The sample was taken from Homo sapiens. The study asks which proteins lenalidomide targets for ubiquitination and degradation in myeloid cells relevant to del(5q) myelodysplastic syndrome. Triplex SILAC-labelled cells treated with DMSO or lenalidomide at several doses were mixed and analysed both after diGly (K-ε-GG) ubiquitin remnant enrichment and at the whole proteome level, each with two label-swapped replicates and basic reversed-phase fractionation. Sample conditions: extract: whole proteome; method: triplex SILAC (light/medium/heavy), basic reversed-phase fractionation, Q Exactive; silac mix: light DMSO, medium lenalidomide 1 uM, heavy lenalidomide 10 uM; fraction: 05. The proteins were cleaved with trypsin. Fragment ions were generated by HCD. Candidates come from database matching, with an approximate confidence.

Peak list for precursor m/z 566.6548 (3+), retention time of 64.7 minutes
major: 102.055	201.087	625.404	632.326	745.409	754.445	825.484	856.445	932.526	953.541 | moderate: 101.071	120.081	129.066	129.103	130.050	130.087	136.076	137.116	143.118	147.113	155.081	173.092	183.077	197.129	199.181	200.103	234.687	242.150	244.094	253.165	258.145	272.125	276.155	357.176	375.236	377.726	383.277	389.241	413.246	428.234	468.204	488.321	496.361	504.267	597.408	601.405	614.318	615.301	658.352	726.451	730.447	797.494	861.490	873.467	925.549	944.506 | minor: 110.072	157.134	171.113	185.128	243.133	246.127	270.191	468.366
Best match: LRLLEEAQLQDLEK (prob. 0.99)
Mods: none; Molecular formula: C74H128N20O25; Mass error: +3.9 ppm; Explained intensity: 75%; Protein: Midasin (MDN1, Q9NU22); Organism: Homo sapiens; Precursor neutral mass: 1696.943 Da
Interpreted peaks: 754.445 (b6), 745.409 (y6), 632.326 (y5), 625.404 (b5), 825.484 (b7), 102.055 (E immonium), 201.087 (internal EA), 953.541 (b8), 856.445 (y7-NH3), 173.092 (internal EA-CO), 496.361 (b4), 129.103 (y1-H2O), 101.071 (Q immonium), 504.267 (y4), 615.301 (y5-NH3), 873.467 (y7), 147.113 (y1), 726.451 (a6), 357.176 (internal LQD), 200.103 (internal AQ), 389.241 (y3), 130.087 (y1-NH3), 258.145 (y2-H2O), 944.506 (y8), 797.494 (a7), 276.155 (y2), 383.277 (b3), 428.234 (y7-H2O 2+), 242.150 (internal QL), 614.318 (y5-H2O), 597.408 (a5), 253.165 (b2-NH3), 183.077 (internal EA-H2O), 925.549 (a8), 244.094 (internal QD), 413.246 (b7 2+), 377.726 (b6 2+), 468.366 (a4), 270.191 (b2), 243.133 (internal LE)